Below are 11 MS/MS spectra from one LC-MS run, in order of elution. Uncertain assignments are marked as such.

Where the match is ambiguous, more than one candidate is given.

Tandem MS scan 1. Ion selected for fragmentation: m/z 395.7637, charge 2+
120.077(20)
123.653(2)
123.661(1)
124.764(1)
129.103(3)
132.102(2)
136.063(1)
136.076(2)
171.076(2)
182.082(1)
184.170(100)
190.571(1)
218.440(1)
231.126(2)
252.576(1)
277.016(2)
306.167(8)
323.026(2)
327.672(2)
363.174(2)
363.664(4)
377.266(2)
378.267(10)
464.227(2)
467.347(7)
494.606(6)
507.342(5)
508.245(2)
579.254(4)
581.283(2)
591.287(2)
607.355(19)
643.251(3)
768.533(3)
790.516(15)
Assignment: unassigned

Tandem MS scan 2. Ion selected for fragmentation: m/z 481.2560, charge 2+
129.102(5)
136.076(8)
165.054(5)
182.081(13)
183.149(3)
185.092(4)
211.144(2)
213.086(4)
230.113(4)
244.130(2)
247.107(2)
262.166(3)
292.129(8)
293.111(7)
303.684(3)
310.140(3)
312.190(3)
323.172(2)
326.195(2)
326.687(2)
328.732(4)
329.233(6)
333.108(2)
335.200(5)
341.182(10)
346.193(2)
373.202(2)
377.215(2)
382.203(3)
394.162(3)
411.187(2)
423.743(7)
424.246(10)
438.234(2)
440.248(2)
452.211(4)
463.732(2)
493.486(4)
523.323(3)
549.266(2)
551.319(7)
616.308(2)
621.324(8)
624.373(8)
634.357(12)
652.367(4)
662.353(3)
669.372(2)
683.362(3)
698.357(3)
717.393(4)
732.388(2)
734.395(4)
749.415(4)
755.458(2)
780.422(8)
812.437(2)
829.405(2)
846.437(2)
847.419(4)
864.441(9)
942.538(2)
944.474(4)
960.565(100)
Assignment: PDKPITQY
How sure: 98%
PTMs: none
Molecular formula: C44H68N10O14
Mass error: +6.0 ppm
Share of listed intensity explained: 40%
Organism: Homo sapiens
Peak assignments:
182.08,y(1)
310.14,y(2)
411.19,y(3)
621.32,y(5)
749.42,y(6)
864.44,y(7)
213.09,b(2)
341.18,b(3)
438.23,b(4)
551.32,b(5)
652.37,b(6)
326.69,b(6)++
780.42,b(7)
292.13,y(2)-H2O
293.11,y(2)-NH3
394.16,y(3)-NH3
732.39,y(6)-NH3
846.44,y(7)-H2O
847.42,y(7)-NH3
323.17,b(3)-H2O
634.36,b(6)-H2O
382.20,b(7)-NH3++
185.09,a(2)
523.32,a(5)
624.37,a(6)
312.19,internal-PIT
440.25,internal-PITQ
136.08,imm. Y

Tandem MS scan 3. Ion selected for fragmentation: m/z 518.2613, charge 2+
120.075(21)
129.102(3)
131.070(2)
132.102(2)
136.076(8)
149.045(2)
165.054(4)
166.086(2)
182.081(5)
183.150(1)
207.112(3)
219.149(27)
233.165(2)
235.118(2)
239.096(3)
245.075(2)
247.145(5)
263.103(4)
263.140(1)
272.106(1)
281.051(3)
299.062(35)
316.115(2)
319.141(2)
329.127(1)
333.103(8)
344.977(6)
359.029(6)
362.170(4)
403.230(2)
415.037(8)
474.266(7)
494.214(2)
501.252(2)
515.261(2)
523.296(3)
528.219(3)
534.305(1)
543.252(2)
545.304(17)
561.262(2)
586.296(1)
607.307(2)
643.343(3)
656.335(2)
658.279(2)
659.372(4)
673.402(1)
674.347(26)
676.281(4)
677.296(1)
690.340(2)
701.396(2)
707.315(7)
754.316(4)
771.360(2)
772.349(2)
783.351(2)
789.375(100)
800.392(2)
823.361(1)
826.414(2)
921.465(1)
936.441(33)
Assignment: VFDANNKDI
How sure: 85%
PTMs: none
Molecular formula: C45H70N12O16
Mass error: +4.6 ppm
Share of listed intensity explained: 25%
Organism: Homo sapiens
Peak assignments:
132.10,y(1)
674.35,y(6)
936.44,y(8)
247.15,b(2)
362.17,b(3)
656.34,y(6)-H2O
771.36,y(7)-H2O
219.15,a(2)
263.10,internal-FD

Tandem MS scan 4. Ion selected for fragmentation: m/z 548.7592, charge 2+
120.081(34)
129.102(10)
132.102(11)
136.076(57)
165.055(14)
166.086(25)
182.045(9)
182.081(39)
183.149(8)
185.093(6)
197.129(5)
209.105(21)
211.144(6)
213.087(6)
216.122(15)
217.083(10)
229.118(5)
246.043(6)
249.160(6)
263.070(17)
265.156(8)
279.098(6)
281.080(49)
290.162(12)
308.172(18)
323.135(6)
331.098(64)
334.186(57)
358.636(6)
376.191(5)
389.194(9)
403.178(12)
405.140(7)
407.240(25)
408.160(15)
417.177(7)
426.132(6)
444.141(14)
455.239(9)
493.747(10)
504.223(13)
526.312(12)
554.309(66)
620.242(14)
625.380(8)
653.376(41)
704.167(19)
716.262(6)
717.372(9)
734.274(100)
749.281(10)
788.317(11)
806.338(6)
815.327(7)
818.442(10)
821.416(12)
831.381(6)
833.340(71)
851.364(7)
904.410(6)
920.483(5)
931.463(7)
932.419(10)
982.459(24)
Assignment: HAVVFVYDM[Oxidation]
How sure: 90%
PTMs: oxidation on M9
Molecular formula: C51H73N11O14S
Mass error: -1.9 ppm
Share of listed intensity explained: 35%
Organism: Homo sapiens
Peak assignments:
281.08,y(2)
444.14,y(3)
209.11,b(2)
308.17,b(3)
407.24,b(4)
554.31,b(5)
653.38,b(6)
931.46,b(8)
217.08,y(2)-CH4SO
263.07,y(2)-H2O
426.13,y(3)-H2O
290.16,b(3)-H2O
526.31,a(5)
625.38,a(6)
120.08,imm. F
136.08,imm. Y

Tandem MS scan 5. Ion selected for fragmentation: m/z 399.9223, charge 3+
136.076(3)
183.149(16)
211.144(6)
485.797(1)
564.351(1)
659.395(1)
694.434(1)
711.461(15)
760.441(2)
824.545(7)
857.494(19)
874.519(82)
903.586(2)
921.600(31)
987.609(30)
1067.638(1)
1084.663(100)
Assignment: LPLPGRLIRY
How sure: 90%
PTMs: none
Molecular formula: C57H96N16O12
Mass error: +4.8 ppm
Share of listed intensity explained: 82%
Organism: Homo sapiens
Peak assignments:
564.35,y(4)
874.52,y(7)
987.61,y(8)
1084.66,y(9)
211.14,b(2)
760.44,y(6)-NH3
857.49,y(7)-NH3
485.80,y(8)-NH3++
1067.64,y(9)-NH3
183.15,a(2)
136.08,imm. Y

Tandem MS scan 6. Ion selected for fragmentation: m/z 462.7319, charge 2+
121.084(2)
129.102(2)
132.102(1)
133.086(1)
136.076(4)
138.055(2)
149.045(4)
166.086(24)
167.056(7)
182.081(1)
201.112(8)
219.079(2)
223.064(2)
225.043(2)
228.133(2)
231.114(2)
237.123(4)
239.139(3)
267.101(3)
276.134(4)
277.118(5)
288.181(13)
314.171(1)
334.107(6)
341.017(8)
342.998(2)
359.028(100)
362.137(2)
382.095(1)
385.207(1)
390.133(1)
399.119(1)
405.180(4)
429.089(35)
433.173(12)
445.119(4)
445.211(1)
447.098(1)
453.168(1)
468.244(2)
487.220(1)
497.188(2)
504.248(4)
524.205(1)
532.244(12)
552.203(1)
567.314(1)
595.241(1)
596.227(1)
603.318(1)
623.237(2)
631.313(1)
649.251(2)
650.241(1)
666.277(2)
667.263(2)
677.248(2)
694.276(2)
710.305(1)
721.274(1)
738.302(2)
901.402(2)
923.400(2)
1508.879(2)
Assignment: AM[Oxidation]DVVVQF
How sure: 95%
PTMs: oxidation on M2
Molecular formula: C41H65N9O13S
Mass error: +7.6 ppm
Share of listed intensity explained: 23%
Organism: Homo sapiens
Peak assignments:
166.09,y(1)
219.08,b(2)
334.11,b(3)
433.17,b(4)
532.24,b(5)
631.31,b(6)
276.13,y(2)-H2O
277.12,y(2)-NH3
468.24,b(5)-CH4SO
567.31,b(6)-CH4SO
405.18,a(4)
504.25,a(5)
603.32,a(6)

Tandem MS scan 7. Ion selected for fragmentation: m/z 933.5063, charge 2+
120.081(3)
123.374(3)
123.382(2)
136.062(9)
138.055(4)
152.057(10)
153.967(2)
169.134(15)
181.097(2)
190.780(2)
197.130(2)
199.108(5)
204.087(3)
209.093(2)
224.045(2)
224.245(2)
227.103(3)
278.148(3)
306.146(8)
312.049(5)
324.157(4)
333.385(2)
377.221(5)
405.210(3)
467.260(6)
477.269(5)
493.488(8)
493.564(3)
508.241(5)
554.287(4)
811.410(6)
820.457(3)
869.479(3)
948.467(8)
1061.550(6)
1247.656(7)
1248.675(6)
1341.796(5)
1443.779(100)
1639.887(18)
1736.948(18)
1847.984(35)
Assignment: EPPVPVSVLHRFPFSSA
How sure: 99%
PTMs: none
Molecular formula: C88H132N22O23
Mass error: +7.8 ppm
Share of listed intensity explained: 63%
Organism: Homo sapiens
Peak assignments:
508.24,y(5)
811.41,y(7)
948.47,y(8)
1061.55,y(9)
1247.66,y(11)
1443.78,y(13)
1639.89,y(15)
820.46,y(15)++
1736.95,y(16)
227.10,b(2)
324.16,b(3)
209.09,b(2)-H2O
306.15,b(3)-H2O
405.21,b(4)-H2O
199.11,a(2)
169.13,internal-PV-CO
197.13,internal-PV
120.08,imm. F

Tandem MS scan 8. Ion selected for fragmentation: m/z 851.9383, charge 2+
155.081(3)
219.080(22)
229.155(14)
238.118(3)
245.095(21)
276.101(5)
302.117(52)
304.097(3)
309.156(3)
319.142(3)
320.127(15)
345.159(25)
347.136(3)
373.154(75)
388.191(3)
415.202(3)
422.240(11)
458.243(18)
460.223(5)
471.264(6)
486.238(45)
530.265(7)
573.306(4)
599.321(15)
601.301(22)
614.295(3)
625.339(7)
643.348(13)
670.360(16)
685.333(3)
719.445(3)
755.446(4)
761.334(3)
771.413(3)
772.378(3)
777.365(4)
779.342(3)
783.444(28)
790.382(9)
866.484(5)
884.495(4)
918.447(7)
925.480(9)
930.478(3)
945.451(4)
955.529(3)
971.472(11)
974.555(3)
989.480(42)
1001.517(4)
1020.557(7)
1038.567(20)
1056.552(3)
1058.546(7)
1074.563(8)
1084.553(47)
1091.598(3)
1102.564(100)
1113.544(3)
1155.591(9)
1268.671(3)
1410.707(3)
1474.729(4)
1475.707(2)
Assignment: unknown

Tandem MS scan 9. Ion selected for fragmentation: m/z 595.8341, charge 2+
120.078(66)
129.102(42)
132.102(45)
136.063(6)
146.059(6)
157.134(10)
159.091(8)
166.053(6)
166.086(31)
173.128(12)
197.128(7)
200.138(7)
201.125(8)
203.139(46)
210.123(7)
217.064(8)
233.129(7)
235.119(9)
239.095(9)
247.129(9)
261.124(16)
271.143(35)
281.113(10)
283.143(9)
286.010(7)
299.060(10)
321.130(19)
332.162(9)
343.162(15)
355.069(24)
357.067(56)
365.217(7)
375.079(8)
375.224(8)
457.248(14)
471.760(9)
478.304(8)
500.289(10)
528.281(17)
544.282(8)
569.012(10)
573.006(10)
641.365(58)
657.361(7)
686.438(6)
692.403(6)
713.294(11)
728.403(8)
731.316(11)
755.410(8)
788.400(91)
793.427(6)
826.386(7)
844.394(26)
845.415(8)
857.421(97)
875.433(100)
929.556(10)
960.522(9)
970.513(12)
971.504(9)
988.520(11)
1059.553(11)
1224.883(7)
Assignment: APLFDLAM[Oxidation]LAL
How sure: 90%
PTMs: oxidation on M8
Molecular formula: C56H91N11O15S
Mass error: +10.0 ppm
Share of listed intensity explained: 36%
Organism: Homo sapiens
Peak assignments:
132.10,y(1)
203.14,y(2)
544.28,b(5)
657.36,b(6)
728.40,b(7)
875.43,b(8)
988.52,b(9)
1059.55,b(10)
857.42,b(8)-H2O
970.51,b(9)-H2O
960.52,a(9)
332.16,internal-LAM[Oxidation]
120.08,imm. F

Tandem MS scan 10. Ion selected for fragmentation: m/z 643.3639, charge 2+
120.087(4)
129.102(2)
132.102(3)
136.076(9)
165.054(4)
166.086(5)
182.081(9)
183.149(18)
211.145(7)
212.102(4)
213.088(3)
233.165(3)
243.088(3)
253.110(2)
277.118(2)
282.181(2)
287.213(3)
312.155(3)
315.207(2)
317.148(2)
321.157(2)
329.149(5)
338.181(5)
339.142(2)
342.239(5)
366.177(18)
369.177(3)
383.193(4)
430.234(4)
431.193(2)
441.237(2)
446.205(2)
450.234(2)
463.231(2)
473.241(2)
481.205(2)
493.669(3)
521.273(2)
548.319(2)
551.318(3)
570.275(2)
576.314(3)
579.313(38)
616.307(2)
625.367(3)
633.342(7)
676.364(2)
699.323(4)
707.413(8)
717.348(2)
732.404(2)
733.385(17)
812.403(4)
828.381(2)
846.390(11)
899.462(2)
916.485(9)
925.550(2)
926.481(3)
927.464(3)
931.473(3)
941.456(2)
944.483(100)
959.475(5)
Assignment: DPVGPLPGPNPIL
How sure: 98%
PTMs: none
Molecular formula: C60H96N14O17
Mass error: +4.2 ppm
Share of listed intensity explained: 63%
Organism: Homo sapiens
Peak assignments:
132.10,y(1)
342.24,y(3)
707.41,y(7)
213.09,b(2)
312.16,b(3)
369.18,b(4)
579.31,b(6)
676.36,b(7)
733.39,b(8)
944.48,b(10)
926.48,b(10)-H2O
927.46,b(10)-NH3
551.32,a(6)
916.49,a(10)
183.15,internal-PL-CO
211.15,internal-PL
212.10,internal-PN
366.18,internal-PGPN
463.23,internal-PGPNP
576.31,internal-PLPGPN

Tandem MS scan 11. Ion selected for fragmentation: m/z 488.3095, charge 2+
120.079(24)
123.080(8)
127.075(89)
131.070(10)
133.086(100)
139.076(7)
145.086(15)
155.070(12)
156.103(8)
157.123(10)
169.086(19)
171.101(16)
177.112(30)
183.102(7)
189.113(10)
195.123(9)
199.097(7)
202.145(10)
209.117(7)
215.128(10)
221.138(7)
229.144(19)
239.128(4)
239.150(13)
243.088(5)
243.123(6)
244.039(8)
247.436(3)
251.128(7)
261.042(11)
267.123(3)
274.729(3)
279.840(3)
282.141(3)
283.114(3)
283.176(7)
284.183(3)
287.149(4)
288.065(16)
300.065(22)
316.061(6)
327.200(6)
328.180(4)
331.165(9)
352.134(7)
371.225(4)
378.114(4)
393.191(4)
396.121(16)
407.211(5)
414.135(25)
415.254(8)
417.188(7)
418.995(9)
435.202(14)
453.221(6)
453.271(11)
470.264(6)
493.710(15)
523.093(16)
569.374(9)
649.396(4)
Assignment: unassigned

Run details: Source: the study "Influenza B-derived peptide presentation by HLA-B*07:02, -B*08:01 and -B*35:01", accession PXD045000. The sample was prepared from Homo sapiens. Experimental condition: strain: C1R.B*35:01; material: B-lymphoblastoid cells; genotype: transfected with HLA-B*35:01; treatment: uninfected; extract: HLA class I peptides immunopurified with W6/32 antibody; fraction: pool 6. Undigested sample; no protease applied. Instrument used: Q Exactive.